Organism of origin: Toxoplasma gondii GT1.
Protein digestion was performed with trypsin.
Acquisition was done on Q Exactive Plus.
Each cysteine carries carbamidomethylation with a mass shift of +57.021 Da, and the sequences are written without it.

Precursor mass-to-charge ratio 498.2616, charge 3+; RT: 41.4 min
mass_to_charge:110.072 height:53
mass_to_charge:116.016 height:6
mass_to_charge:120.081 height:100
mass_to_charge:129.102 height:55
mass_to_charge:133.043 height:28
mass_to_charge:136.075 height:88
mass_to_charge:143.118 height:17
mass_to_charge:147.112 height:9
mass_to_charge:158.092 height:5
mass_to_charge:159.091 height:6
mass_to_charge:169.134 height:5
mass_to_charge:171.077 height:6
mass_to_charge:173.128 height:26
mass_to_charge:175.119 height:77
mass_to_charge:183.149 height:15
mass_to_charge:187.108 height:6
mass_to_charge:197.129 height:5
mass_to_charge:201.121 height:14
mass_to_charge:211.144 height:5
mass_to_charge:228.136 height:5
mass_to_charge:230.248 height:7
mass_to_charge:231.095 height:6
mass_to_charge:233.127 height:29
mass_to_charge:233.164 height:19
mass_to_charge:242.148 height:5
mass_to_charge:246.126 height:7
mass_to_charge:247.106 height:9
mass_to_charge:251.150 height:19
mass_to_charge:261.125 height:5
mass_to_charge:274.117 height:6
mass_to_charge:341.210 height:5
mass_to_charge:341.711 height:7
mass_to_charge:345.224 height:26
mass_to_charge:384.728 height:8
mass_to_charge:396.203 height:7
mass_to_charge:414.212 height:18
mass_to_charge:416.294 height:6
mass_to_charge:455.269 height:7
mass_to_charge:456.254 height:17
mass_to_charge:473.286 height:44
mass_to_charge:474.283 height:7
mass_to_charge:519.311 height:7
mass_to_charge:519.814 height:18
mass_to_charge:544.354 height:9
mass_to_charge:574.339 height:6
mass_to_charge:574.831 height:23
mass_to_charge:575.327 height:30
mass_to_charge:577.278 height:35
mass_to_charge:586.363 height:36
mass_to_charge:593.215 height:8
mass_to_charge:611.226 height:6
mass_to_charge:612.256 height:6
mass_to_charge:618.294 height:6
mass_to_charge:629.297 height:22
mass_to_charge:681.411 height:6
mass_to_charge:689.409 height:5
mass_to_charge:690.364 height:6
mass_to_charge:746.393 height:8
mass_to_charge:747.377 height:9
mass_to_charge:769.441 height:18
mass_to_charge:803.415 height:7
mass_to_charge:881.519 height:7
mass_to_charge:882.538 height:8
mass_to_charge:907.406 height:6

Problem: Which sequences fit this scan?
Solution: HLYYLGCIQAVR
Estimated confidence: very strong, 99%

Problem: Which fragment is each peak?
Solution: imm(Y) = 136.075 | y1 = 175.119 | imm(H) = 110.072 | y4 = 473.286 | y5 = 586.363 | b4 = 577.278 | imm(C(cam)) = 133.043 | y3 = 345.224 | b2 = 251.150 | b3 = 414.212 | y4-NH3 = 456.254 | b6 = 747.377 | y6 = 746.393 | b3-H2O = 396.203 | y7 = 803.415 | y4-H2O = 455.269 | b7 = 907.406 | b5 = 690.364 | y1-NH3 = 158.092 | int. IQ = 242.148